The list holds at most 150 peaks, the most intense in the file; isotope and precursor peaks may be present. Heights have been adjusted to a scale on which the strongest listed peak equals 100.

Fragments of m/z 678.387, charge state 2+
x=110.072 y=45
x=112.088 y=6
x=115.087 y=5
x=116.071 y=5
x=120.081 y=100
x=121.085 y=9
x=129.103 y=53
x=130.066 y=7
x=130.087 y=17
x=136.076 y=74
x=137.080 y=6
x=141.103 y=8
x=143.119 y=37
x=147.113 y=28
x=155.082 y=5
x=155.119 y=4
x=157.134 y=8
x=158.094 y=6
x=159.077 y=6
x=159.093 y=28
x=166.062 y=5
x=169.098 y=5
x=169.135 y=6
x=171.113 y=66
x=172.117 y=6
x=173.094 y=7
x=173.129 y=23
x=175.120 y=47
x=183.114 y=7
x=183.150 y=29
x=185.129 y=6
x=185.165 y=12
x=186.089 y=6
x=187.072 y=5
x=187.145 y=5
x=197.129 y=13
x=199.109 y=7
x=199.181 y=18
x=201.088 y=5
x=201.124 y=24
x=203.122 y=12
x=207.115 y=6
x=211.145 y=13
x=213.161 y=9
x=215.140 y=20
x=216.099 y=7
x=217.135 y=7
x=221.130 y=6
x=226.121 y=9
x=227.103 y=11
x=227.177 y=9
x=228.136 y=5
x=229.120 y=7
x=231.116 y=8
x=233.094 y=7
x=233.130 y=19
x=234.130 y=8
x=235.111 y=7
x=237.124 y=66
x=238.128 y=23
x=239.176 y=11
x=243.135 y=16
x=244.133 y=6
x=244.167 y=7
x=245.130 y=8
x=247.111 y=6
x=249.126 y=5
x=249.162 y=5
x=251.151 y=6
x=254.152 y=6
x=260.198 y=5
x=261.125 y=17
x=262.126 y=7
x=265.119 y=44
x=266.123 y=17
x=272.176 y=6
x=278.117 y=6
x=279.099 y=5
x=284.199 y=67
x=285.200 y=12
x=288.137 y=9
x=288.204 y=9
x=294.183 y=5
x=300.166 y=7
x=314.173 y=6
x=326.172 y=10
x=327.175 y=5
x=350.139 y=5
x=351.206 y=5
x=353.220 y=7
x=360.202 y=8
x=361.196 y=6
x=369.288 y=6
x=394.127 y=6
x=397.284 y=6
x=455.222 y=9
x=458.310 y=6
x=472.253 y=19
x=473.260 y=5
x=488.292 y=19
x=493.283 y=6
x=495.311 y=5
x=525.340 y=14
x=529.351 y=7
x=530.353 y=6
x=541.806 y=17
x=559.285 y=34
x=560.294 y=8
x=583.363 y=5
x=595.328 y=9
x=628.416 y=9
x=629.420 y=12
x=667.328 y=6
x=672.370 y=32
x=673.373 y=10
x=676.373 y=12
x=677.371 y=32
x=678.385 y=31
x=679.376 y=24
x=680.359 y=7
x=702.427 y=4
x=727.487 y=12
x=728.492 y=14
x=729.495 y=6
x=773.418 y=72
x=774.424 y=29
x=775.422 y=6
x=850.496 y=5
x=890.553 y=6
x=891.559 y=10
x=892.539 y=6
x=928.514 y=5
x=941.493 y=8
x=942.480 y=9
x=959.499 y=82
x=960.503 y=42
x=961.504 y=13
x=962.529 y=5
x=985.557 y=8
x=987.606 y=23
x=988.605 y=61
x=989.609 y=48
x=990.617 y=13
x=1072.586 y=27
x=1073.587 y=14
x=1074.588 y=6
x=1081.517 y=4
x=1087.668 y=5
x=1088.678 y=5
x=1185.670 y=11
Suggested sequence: AVLLWTLSPAER
Posterior probability: 0.99
Modifications: none
Monoisotopic mass: 1354.7609 Da
Share of listed intensity explained: 31%
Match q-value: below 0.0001
Observed mass: 1354.759 Da
Fragment matches:
- 959.499: y8
- 773.418: y7
- 284.199: b3
- 171.113: b2
- 175.120: y1
- 960.503: y8 iso1
- 143.119: a2
- 559.285: y5
- 672.370: y6
- 774.424: y7 iso1
- 159.093: immonium W
- 1072.586: y9
- 472.253: y4
- 1073.587: y9 iso1
- 961.504: y8 iso2
- 285.200: b3 iso1
- 1185.670: y10
- 673.373: y6 iso1
- 942.480: y8-NH3
- 941.493: y8-H2O
- 775.422: y7 iso2
- 172.117: b2 iso1
- 112.088: immonium R-NH3
- 397.284: b4
- 158.094: y1-NH3
- 369.288: a4
- 1074.588: y9 iso2
- 473.260: y4 iso1
- 583.363: b5

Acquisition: Enzyme used for proteolysis: trypsin. How were the ions fragmented? By HCD.